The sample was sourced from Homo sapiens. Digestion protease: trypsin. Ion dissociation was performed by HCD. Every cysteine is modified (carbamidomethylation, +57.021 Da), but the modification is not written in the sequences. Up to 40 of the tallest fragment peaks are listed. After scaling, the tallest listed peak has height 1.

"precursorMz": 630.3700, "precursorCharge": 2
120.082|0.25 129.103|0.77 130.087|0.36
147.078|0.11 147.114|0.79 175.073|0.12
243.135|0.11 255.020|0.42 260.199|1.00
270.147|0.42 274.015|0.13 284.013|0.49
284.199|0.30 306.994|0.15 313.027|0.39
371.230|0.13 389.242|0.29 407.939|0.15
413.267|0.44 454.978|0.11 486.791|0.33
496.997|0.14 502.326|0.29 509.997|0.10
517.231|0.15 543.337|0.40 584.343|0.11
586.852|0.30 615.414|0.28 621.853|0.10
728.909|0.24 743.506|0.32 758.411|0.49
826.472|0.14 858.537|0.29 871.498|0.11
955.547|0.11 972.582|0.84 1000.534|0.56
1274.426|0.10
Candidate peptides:
#1 SSINDKIIELK 99%
Modified residues: none
Mass error: +9.7 ppm
Matched intensity: 70%
Bonds covered: 10 of 10
Neutral mass: 1258.725 Da
Order taken from the database: none
Ion assignments:
ion	m/z
y1	147.114
y2	260.199
y3	389.242
y4	502.326
y5	615.414
y6	743.506
y7	858.537
y8	972.582
y8^2	486.791
y9^2	543.337
y10^2	586.852
b2	175.073
b5	517.231
b7	758.411
b8	871.498
b9	1000.534
y1-H2O	129.103
y1-NH3	130.087
y3-H2O	371.230
y8-NH3	955.547
b3-H2O	270.147
a2	147.078
prec-NH3^2	621.853
internal IE	243.135